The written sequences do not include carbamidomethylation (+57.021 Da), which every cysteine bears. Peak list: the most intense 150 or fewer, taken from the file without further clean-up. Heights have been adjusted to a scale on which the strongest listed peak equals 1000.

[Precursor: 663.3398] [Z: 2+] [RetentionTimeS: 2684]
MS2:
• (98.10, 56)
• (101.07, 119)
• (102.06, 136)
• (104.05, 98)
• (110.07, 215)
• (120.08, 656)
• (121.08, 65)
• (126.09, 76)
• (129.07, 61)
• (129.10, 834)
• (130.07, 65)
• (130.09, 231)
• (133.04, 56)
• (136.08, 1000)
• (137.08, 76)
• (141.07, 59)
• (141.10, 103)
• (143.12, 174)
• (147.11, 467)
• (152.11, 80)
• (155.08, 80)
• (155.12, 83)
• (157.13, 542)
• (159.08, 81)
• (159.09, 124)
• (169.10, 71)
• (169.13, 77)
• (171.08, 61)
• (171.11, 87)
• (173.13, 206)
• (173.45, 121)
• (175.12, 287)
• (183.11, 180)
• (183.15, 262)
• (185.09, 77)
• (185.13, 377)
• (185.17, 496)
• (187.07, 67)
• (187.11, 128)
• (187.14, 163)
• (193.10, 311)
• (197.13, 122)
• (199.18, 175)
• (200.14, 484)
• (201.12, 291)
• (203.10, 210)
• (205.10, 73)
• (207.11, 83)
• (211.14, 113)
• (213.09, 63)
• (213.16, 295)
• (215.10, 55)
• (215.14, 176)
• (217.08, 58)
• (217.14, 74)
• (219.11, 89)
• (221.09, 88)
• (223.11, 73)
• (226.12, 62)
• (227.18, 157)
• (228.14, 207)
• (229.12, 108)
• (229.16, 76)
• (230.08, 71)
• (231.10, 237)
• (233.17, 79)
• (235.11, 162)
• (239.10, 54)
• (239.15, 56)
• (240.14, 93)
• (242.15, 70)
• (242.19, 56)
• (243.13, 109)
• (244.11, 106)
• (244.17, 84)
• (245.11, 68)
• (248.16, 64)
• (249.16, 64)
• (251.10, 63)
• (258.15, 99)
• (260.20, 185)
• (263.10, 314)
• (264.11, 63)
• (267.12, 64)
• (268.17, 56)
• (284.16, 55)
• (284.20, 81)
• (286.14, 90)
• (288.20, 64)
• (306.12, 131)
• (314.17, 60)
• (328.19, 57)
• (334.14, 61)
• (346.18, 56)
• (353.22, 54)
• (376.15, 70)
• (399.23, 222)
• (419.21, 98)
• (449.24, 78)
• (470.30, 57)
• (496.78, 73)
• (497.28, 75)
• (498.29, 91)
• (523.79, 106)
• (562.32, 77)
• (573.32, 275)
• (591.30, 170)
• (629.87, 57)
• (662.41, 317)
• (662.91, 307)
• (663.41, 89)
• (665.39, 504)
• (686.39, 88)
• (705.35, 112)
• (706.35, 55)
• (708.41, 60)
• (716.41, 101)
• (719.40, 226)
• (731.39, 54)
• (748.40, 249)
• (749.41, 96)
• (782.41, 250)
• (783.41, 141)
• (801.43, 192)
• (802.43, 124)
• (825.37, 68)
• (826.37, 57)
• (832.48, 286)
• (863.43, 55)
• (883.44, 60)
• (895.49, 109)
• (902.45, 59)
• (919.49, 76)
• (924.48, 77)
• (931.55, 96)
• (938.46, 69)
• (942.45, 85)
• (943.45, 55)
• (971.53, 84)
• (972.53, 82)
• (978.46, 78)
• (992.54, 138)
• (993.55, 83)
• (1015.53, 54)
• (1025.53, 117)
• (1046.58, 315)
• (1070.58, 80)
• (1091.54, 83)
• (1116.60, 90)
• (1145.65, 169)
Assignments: 147.11: y1; 248.16: y2; 449.24: y4; 562.32: y5; 782.41: y7; 895.49: y8; 992.54: y9; 496.78: y9^2; 263.10: b2; 334.14: b3; 129.10: y1-H2O; 130.09: y1-NH3; 235.11: a2; 268.17: int PIG; 120.08: imm(F); 136.08: imm(Y); 121.08: imm(F) isotope; 137.08: imm(Y) isotope; 264.11: b2 isotope; 497.28: y9^2 isotope; 783.41: y7 isotope; 993.55: y9 isotope
What it could be:
1. FDAPIGYISNTK [0.95]
Chemical formula: C61H92N14O19 | Monoisotopic mass: 1324.6663 Da | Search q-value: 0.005 | Specificity: one end was not made by the enzyme | Order not fixed by the main ion series: F1-D2, G6-Y7, S9-N10

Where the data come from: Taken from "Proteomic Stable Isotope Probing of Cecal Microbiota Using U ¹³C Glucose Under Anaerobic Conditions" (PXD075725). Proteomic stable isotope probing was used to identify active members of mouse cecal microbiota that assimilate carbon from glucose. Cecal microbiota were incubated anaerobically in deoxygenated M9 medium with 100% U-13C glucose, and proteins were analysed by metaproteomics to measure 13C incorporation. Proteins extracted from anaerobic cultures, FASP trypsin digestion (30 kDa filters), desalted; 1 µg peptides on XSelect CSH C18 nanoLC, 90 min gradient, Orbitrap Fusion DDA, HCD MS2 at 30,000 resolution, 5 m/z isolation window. The sample: organism: mouse cecal microbiota; treatment: 100% U-13C glucose labelling; medium: deoxygenated M9 medium with 0.3 g/L sodium thioglycolate; setting: anaerobic incubation. Digest: trypsin. Mass spectrometer Orbitrap Fusion Lumos, fragmentation HCD.